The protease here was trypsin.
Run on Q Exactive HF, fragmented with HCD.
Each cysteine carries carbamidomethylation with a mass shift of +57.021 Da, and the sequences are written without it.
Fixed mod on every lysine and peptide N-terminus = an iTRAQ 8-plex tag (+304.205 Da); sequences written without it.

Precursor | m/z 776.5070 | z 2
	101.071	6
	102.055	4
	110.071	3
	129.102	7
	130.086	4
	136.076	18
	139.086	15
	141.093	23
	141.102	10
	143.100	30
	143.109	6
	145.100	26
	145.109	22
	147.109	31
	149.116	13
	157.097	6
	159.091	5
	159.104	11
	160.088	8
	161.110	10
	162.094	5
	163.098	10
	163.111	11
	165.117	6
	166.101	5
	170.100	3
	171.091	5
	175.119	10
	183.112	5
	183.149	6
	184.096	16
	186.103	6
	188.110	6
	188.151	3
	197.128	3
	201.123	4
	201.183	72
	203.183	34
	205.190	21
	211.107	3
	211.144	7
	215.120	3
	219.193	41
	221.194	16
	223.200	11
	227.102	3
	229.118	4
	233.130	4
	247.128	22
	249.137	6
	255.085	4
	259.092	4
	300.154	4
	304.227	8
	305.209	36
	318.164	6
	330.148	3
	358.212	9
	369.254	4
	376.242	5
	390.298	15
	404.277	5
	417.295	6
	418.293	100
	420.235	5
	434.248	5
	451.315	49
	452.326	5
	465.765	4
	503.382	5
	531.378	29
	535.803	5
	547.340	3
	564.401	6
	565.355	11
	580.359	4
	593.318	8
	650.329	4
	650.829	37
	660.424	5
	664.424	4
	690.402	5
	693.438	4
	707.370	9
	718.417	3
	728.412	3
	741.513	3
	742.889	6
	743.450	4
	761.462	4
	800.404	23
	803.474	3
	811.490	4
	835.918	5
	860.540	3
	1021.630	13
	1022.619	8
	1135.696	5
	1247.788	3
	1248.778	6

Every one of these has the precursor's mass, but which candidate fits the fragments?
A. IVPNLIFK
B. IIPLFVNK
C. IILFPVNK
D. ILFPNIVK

It's B: IIPLFVNK.

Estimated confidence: almost certain
Ion assignments: y1 = 451.315; y2 = 565.355; y3 = 664.424; y4 = 811.490; y6 = 1021.630; b1 = 418.293; b2 = 531.378; b4 = 741.513; a1 = 390.298; a2 = 503.382; int PLF = 358.212; intact tag = 305.209